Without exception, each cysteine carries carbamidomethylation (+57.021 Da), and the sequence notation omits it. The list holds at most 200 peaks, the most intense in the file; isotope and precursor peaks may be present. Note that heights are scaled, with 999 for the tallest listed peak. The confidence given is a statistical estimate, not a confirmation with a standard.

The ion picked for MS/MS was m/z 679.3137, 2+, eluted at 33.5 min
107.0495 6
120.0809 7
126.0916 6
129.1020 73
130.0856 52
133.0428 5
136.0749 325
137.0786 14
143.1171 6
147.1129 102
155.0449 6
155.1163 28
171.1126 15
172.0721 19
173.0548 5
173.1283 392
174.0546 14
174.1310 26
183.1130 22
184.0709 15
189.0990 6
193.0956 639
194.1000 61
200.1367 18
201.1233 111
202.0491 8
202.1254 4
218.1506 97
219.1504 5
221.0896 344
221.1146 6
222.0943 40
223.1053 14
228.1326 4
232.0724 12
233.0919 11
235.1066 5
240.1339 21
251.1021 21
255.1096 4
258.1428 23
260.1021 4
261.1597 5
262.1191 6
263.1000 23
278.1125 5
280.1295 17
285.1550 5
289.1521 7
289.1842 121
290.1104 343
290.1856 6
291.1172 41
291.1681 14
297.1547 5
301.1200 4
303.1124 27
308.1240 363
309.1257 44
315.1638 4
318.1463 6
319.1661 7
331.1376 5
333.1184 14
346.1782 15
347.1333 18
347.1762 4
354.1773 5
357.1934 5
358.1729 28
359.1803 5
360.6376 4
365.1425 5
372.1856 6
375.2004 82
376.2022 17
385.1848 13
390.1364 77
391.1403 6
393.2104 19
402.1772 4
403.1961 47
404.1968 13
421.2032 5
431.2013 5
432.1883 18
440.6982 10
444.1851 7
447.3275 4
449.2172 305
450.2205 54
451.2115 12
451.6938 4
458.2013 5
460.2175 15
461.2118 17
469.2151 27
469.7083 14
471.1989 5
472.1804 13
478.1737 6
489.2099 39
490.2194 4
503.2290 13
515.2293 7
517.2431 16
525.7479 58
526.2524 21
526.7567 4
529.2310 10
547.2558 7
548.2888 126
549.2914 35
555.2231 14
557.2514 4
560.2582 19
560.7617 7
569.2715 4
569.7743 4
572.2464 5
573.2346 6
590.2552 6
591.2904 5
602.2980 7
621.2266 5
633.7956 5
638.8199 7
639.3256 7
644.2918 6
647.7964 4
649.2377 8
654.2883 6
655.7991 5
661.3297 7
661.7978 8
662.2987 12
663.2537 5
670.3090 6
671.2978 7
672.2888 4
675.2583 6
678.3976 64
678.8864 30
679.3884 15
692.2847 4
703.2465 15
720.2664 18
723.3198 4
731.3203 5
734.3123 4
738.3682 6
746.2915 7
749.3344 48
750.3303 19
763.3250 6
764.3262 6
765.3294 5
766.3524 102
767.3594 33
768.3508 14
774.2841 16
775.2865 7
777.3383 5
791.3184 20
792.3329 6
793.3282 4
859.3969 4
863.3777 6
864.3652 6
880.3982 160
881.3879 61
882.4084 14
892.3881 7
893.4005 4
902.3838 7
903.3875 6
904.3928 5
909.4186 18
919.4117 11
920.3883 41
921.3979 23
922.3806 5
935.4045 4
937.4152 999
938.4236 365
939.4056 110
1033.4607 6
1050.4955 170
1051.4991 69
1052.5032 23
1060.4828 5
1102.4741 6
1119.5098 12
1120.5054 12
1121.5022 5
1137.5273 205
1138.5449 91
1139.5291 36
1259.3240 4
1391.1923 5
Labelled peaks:
* 147.1129 = y1
* 218.1506 = y2
* 289.1842 = y3
* 449.2172 = y4
* 548.2888 = y5
* 766.3524 = y6
* 880.3982 = y7
* 440.6982 = y7++
* 937.4152 = y8
* 469.2151 = y8++
* 1050.4955 = y9
* 525.7479 = y9++
* 1137.5273 = y10
* 569.2715 = y10++
* 221.0896 = b2
* 308.1240 = b3
* 421.2032 = b4
* 909.4186 = b8
* 129.1020 = y1-H2O
* 130.0856 = y1-NH3
* 200.1367 = y2-H2O
* 201.1233 = y2-NH3
* 432.1883 = y4-NH3
* 749.3344 = y6-NH3
* 863.3777 = y7-NH3
* 920.3883 = y8-NH3
* 1033.4607 = y9-NH3
* 517.2431 = y9-NH3++
* 1119.5098 = y10-H2O
* 560.2582 = y10-H2O++
* 290.1104 = b3-H2O
* 403.1961 = b4-H2O
* 460.2175 = b5-H2O
* 792.3329 = b7-H2O
* 892.3881 = b8-NH3
* 193.0956 = a2
* 280.1295 = a3
* 393.2104 = a4
* 670.3090 = p-H2O++
* 143.1171 = LG-CO internal
* 171.1126 = LG internal
* 172.0721 = GN internal
* 223.1053 = YS-CO internal
* 232.0724 = CA internal
* 233.0919 = YS-H2O internal
* 240.1339 = SLG-H2O internal
* 251.1021 = YS internal
* 258.1428 = SLG internal
* 285.1550 = LGN internal
* 303.1124 = CAA internal
* 318.1463 = W[Dioxidation]V internal
* 333.1184 = NW[Dioxidation] internal
* 372.1856 = SLGN internal
* 402.1772 = VCAA internal
* 478.1737 = W[Dioxidation]VC internal
* 489.2099 = GNW[Dioxidation]V internal
* 133.0428 = immonium C(cam)
* 136.0749 = immonium Y
* 137.0786 = immonium Y isotope
* 194.1000 = a2 isotope
* 202.1254 = y2-NH3 isotope
* 222.0943 = b2 isotope
* 290.1856 = y3 isotope
* 309.1257 = b3 isotope
* 404.1968 = b4-H2O isotope
* 450.2205 = y4 isotope
* 526.2524 = y9++ isotope
* 526.7567 = y9++ 2nd isotope
* 549.2914 = y5 isotope
* 560.7617 = y10-H2O++ isotope
* 569.7743 = y10++ isotope
* 767.3594 = y6 isotope
* 921.3979 = y8-NH3 isotope
* 938.4236 = y8 isotope
* 1051.4991 = y9 isotope
* 1052.5032 = y9 2nd isotope
* 1120.5054 = y10-H2O isotope
* 1121.5022 = y10-H2O 2nd isotope
Hits:
  GYSLGNW[Dioxidation]VCAAK, fairly high
Mods: dioxidation on W7; Precursor mass error: -0.3 ppm; Cleavages seen: 10 of 11; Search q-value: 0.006; From protein: Lysozyme C (LYZ, P00698); Protein positions: 40-51; Precursor neutral mass: 1356.613 Da; Order not shown by the fragments: G1-Y2

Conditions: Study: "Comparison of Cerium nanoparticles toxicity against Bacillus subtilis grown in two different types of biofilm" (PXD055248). Organism of origin: Bacillus subtilis. The sample: strain: NCIB3610. Protein digestion was performed with trypsin. Acquired on Q Exactive.